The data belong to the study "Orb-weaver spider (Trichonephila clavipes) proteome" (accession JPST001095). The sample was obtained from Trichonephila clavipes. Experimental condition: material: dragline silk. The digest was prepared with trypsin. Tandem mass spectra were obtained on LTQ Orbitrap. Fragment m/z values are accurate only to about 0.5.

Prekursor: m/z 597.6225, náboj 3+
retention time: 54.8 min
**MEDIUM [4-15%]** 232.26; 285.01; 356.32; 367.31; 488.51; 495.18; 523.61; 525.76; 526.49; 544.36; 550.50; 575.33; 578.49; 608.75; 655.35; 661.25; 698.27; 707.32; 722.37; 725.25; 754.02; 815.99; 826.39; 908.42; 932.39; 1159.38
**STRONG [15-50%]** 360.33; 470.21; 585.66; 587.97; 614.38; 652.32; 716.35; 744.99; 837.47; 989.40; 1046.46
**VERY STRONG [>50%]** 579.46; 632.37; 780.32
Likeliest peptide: AAAAGGAGQGGYGGLGSQGAGR (high, 99%)
Modified residues: none | Chemical formula: C72H115N27O27 | Monoisotopic mass: 1789.8456 Da | Precursor mass error: +0.1 ppm | Backbone bonds with an ion: 13 of 21 | Stretches of unproven order: G6-A7, G8-Q9, G10-Y12, G21-R22
Fragment ions:
232.26,y2
285.01,b4 or y3-H2O
360.33,y4
470.21,b7
488.51,y5
495.18,b13++
523.61,b14++
575.33,y6
608.75,b16++
614.38,y7-H2O
632.37,y7
652.32,b17++ or y15-H2O++
655.35,b9
661.25,y15++
707.32,b18-H2O++
716.35,b18++ or y17-H2O++
725.25,y17++
744.99,b19++
754.02,y18++
780.32,b20++
815.99,y20-H2O++
932.39,b12
989.40,b13
1046.46,b14
1159.38,b15